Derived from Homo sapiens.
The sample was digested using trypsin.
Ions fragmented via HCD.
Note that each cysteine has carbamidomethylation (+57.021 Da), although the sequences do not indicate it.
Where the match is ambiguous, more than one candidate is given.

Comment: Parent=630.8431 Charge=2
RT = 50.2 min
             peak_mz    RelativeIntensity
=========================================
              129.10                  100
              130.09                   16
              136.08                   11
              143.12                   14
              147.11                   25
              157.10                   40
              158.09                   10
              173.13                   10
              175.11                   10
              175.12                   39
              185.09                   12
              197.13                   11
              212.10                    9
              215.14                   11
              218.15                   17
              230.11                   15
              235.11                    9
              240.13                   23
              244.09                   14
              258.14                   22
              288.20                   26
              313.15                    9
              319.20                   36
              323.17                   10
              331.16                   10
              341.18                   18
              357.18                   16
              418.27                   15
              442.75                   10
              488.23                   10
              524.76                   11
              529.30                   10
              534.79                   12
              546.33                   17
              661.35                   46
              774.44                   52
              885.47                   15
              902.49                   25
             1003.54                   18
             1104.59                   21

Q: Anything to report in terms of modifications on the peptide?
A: Yes. Reportable: carbamylation on the N-terminus.

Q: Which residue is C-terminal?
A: K (lysine).

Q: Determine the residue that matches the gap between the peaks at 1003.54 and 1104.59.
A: The gap equals 101.05 and corresponds to threonine (T), which has a residue mass of 101.05.

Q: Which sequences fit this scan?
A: (+43.01)-ITTQLDQVTAK
Assignment confidence: 99%

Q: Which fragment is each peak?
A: 129.10: a1, 130.09: y1-NH3, 147.11: y1, 157.10: b1, 212.10: internal-TQ-H2O, 218.15: y2, 230.11: internal-TQ, 240.13: b2-H2O, 244.09: internal-DQ, 258.14: b2, 313.15: internal-TTQ-H2O, 319.20: y3, 331.16: internal-TTQ, 341.18: b3-H2O, 357.18: internal-QLD, 418.27: y4, 442.75: y8-H2O²⁺, 529.30: y5-NH3, 546.33: y5, 661.35: y6, 774.44: y7, 885.47: y8-NH3, 902.49: y8, 1003.54: y9, 1104.59: y10